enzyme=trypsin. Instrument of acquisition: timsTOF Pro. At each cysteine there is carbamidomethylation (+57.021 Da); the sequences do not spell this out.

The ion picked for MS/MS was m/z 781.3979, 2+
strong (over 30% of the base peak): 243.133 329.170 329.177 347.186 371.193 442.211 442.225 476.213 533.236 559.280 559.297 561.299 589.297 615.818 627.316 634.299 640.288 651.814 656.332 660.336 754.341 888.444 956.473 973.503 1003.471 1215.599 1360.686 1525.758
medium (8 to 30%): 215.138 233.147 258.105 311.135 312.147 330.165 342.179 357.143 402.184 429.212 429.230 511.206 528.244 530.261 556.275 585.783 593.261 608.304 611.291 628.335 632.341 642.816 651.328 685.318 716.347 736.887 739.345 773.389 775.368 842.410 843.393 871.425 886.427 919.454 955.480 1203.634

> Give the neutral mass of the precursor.
By the relation M = (m/z − 1.00728) × 2, M is 1560.781 Da.

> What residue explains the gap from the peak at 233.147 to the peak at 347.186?
Gap: 114.039 | Match: asparagine (N) | Residue mass: 114.043

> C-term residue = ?
It is leucine or isoleucine (L/I).

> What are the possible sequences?
1. LEQAFADLNNVNTL | 0.99

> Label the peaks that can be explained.
a(2) 215.138, y(2) 233.147, b(2) 243.133, y(3)-H2O 329.177, y(3)-NH3 330.165, internal LNN 342.179, y(3) 347.186, b(3) 371.193, internal NVNT 429.212, y(4)-NH3 429.230, b(4) 442.225, internal EQAF 476.213, a(5) 561.299, b(5) 589.297, a(6) 632.341, y(6)-H2O 656.332, b(6) 660.336, b(7) 775.368, b(8)-NH3 871.425, b(8) 888.444, y(9)-H2O 955.480, y(9)-NH3 956.473, y(9) 973.503, b(11) 1215.599

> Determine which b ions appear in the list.
b2, b3, b4, b5, b6, b7, b8 and b11.

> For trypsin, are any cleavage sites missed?
Missed cleavages: none.

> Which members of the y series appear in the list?
y2, y3 and y9.